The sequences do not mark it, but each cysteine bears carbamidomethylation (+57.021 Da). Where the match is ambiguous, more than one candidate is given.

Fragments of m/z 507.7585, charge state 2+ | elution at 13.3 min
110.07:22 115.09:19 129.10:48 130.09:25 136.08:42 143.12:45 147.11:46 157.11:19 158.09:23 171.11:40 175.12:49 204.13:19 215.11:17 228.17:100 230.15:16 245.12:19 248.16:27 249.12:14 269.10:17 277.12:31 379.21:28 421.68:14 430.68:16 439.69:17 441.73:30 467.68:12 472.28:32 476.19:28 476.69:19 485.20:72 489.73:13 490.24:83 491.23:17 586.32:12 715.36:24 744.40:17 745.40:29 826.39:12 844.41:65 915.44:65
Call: VAEENPEVK (confidence 99%)
PTMs: none | Calculated monoisotopic mass: 1013.5029 Da | Backbone bonds with an ion: 6 of 8 | Protein: Beta-1,4-galactosyltransferase (B4GALT1, A0A3Q2HJJ4) | Residues whose order the peaks leave open: P6-V8
Marked peaks: {"147.11": "y1", "472.28": "y4", "586.32": "y5", "715.36": "y6", "844.41": "y7", "915.44": "y8", "171.11": "b2", "129.10": "y1-H2O", "130.09": "y1-NH3", "826.39": "y7-H2O", "143.12": "a2"}

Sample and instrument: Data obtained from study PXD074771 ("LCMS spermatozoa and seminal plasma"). The origin of the sample is Equus caballus. Experimental condition: material: seminal plasma. Proteolysis: trypsin. MS instrument: Q Exactive HF | fragmentation: HCD.